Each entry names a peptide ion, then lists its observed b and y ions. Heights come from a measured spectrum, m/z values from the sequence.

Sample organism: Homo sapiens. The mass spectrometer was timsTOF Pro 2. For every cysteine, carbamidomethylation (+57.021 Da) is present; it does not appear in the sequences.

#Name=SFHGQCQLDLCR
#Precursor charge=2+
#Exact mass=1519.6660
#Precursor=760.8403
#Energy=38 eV
1286.573 0.722 y10
1149.514 1.000 y9
1092.492 0.732 y8
964.434 0.907 y7
958.420 0.608 b8
804.403 0.691 y6
676.345 0.309 y5
563.261 0.887 y4
557.247 0.742 b5
448.234 0.794 y3
372.167 0.784 b3
335.150 0.660 y2

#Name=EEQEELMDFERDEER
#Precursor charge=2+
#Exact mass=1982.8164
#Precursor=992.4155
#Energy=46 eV
1095.470 0.515 y8
1004.388 0.187 b8
980.443 0.784 y7
758.320 0.545 b6
645.236 0.806 b5
548.231 0.716 y4
516.194 0.500 b4
433.204 0.575 y3
387.151 0.798 b3
304.162 0.702 y2
175.119 1.000 y1

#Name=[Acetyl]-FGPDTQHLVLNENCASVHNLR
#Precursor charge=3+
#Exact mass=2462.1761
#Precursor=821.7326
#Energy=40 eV
1525.754 0.154 y13
1426.686 0.283 y12
1313.602 0.479 y11
1199.559 0.192 y10
1145.039 0.433 b20^2
1137.556 0.250 y20^2
1109.045 0.696 y19^2
1088.497 0.500 b19^2
1070.516 0.371 y9
956.473 0.175 y8
888.452 0.533 y15^2
834.378 0.438 b14^2
825.353 0.288 b7
796.442 0.208 y7
763.381 0.246 y13^2
725.405 1.000 y6
713.846 0.404 y12^2
697.341 0.396 b12^2
657.304 0.317 y11^2
638.373 0.550 y5
600.283 0.692 y10^2
575.798 0.546 b10^2
539.305 0.467 y4
535.762 0.729 y9^2
519.256 0.583 b9^2
478.740 0.433 y8^2
469.722 0.500 b8^2
413.180 0.546 b7^2
402.246 0.312 y3
288.203 0.350 y2

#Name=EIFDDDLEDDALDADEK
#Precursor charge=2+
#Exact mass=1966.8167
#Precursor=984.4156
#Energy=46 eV
1578.629 0.263 y14
1463.602 0.168 y13
1348.575 0.396 y12
1233.548 0.165 y11
1207.464 0.161 b10
1120.464 0.427 y10
1092.437 0.180 b9
991.421 0.712 y9
977.410 0.392 b8
876.395 0.348 y8
848.367 0.209 b7
761.368 0.304 y7
735.283 0.934 b6
690.330 0.380 y6
620.256 0.206 b5
577.246 1.000 y5
505.229 0.237 b4
462.219 0.557 y4
391.182 0.554 y3
390.202 0.297 b3
276.155 0.626 y2
243.134 0.579 b2

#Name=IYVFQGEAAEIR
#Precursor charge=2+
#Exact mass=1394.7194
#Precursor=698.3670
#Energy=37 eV
1119.579 0.816 y10
1020.511 0.540 y9
873.442 1.000 y8
745.384 0.689 y7
559.320 0.759 y5
488.283 0.621 y4
277.155 0.563 b2

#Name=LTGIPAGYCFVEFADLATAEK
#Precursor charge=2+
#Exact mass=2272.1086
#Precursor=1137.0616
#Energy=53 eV
1179.587 0.266 b11
1094.536 0.364 y10
965.494 0.543 y9
818.425 1.000 y8
553.334 0.505 b6
519.277 0.690 y5
385.245 0.538 b4
272.160 0.707 b3

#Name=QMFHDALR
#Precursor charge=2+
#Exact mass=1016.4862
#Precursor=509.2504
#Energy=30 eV
889.435 0.169 y7
758.394 0.385 y6
730.298 0.815 b6
611.326 0.654 y5
544.234 0.392 b4
474.267 0.762 y4
407.175 1.000 b3
359.240 0.808 y3

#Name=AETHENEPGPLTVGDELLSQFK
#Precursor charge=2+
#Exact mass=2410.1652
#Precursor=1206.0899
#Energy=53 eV
1600.858 0.289 y15
1432.670 0.067 b14
1276.580 0.467 b12
1135.599 0.615 y10
965.396 0.511 b9
864.483 0.400 y7
811.322 0.267 b7
682.279 0.267 b6
568.236 0.778 b5
509.272 1.000 y4
422.240 0.222 y3

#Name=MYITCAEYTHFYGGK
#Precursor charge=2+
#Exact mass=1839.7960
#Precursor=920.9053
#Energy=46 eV
1417.592 0.252 b11
1332.568 0.991 y11
1270.523 1.000 b10
1172.537 0.383 y10
809.394 0.691 y7
571.287 0.607 y5
509.243 0.841 b4

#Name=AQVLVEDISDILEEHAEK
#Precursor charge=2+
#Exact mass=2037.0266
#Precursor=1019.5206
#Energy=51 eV
1527.717 0.217 y13
1283.648 0.325 y11
1170.564 0.813 y10
968.505 0.301 y8
955.509 0.181 b9
868.477 0.542 b8
855.421 0.313 y7
755.393 0.608 b7
742.337 0.410 y6
613.294 0.524 y5
511.324 0.054 b5
484.251 0.741 y4
412.255 1.000 b4
299.171 0.145 b3